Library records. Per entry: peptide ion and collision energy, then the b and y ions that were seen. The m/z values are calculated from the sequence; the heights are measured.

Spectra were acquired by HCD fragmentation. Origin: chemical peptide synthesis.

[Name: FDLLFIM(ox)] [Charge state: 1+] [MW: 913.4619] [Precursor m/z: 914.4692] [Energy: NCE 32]
m/z,abundance,assignment
166.053,64,y1
263.103,28,b2
279.137,41,y2
376.187,100,b3
426.206,15,y3
489.271,39,b4
539.290,3,y4
636.339,15,b5

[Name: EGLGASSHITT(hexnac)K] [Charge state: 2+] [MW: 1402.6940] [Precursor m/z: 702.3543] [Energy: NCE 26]
m/z,abundance,assignment
147.113,21,y1
357.177,12,b4
428.214,46,b5
451.240,65,y2
552.780,33,y9^2
739.337,34,b8
852.421,100,b9
953.469,45,b10
976.495,41,y7
1104.553,48,y9

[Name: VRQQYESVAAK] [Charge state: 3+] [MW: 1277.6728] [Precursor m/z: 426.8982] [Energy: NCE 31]
m/z,abundance,assignment
147.113,34,y1
218.150,31,y2
256.177,18,b2
289.187,65,y3
338.182,8,b5^2
384.235,18,b3
388.255,18,y4
475.287,91,y5
512.294,100,b4
531.272,11,b9^2
590.309,18,y10^2
604.330,46,y6
675.357,21,b5
767.393,11,y7

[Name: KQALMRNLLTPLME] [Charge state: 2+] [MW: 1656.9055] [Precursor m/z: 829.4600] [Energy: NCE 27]
m/z,abundance,assignment
148.060,8,y1
257.161,3,b2
279.101,34,y2
328.198,2,b3
392.185,3,y3
441.282,2,b4
489.238,100,y4
534.821,6,b9^2
572.323,1,b5
585.345,29,b10^2
590.285,24,y5
633.871,19,b11^2
690.413,61,b12^2
703.370,2,y6
728.424,2,b6
755.933,41,b13^2
955.551,7,b8
1068.635,25,b9
1086.598,3,y9
1169.682,59,b10
1217.638,3,y10
1379.819,4,b12
1401.759,6,y12

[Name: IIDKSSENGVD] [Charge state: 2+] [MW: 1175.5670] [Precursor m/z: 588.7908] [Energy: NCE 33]
m/z,abundance,assignment
134.045,16,y1
227.175,38,b2
233.113,16,y2
342.202,6,b3
444.227,4,b8^2
470.297,3,b4
472.738,15,b9^2
557.329,5,b5
644.361,3,b6
773.404,12,b7
835.379,6,y8
887.447,8,b8
944.468,100,b9
950.406,57,y9
1063.490,17,y10

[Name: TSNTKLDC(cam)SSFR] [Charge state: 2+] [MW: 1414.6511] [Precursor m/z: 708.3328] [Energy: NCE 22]
m/z,abundance,assignment
175.119,11,y1
189.087,6,b2
303.130,8,b3
322.187,5,y2
404.178,34,b4
409.219,6,y3
496.251,8,y4
506.748,9,y8^2
532.273,16,b5
557.271,14,y9^2
614.293,55,y10^2
645.357,36,b6
656.282,52,y5
657.809,22,y11^2
760.384,34,b7
771.309,62,y6
884.393,100,y7
920.414,5,b8
1012.488,36,y8
1113.536,17,y9
1227.579,5,y10
1241.547,5,b11

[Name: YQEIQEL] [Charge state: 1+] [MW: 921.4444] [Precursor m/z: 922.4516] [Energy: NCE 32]
m/z,abundance,assignment
132.102,14,y1
261.145,2,y2
292.129,83,b2
389.203,8,y3
421.172,100,b3
502.287,2,y4
534.256,14,b4
662.314,3,b5
791.357,3,b6

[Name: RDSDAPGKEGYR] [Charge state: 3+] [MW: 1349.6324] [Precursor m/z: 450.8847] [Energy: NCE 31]
m/z,abundance,assignment
175.119,12,y1
272.135,2,b2
326.674,6,y5^2
338.182,2,y2
355.185,4,y6^2
359.167,3,b3
395.204,34,y3
403.711,42,y7^2
439.230,16,y8^2
474.194,100,b4
478.725,5,b9^2
507.236,3,b10^2
524.246,55,y4
545.231,74,b5
597.773,2,y11^2
652.341,14,y5
699.306,22,b7
709.363,50,y6
806.416,12,y7
827.401,2,b8

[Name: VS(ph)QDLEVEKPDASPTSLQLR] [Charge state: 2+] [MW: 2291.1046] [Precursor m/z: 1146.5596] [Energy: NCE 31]
m/z,abundance,assignment
175.119,5,y1
288.203,2,y2
416.262,3,y3
529.346,2,y4
616.378,2,y5
656.865,5,y12^2
770.920,3,y14^2
814.478,14,y7
835.441,4,y15^2
891.983,8,y16^2
901.510,9,y8
949.497,2,y17^2
972.547,21,y9
1013.526,2,y18^2
1087.574,4,y10
1184.627,100,y11
1312.722,18,y12
1441.765,13,y13
1540.833,6,y14
1669.875,2,y15